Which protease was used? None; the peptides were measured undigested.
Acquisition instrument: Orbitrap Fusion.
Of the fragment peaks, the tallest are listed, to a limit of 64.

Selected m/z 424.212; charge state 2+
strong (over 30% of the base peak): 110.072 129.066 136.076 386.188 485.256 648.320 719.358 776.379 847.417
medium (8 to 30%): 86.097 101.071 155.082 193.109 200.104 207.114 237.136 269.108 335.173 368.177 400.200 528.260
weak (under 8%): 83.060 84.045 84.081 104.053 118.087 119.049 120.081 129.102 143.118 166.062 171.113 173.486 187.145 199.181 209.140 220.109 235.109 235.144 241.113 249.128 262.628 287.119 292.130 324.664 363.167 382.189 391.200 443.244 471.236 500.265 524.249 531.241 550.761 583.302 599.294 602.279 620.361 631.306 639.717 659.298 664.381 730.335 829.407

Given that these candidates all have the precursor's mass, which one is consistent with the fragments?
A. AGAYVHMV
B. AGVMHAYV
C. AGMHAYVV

Candidate A, AGAYVHMV. In terms of matched b and y ions, the counts are 13 for A, 5 for B and 5 for C.

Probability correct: 99%
Assigned peaks: 118.087 (y1); 249.128 (y2); 386.188 (y3); 485.256 (y4); 648.320 (y5); 324.664 (y5(2+)); 719.358 (y6); 776.379 (y7); 129.066 (b2); 200.104 (b3); 363.167 (b4); 599.294 (b6); 730.335 (b7); 368.177 (y3-H2O); 101.071 (a2); 335.173 (a4); 847.417 (p); 207.114 (AY-CO internal); 209.140 (VH-CO internal); 235.109 (AY internal); 237.136 (VH internal); 241.113 (HM-CO internal); 269.108 (HM internal); 292.130 (GAY internal); 391.200 (GAYV internal); 400.200 (YVH internal); 471.236 (AYVH internal); 531.241 (YVHM internal); 104.053 (M immonium); 110.072 (H immonium); 136.076 (Y immonium)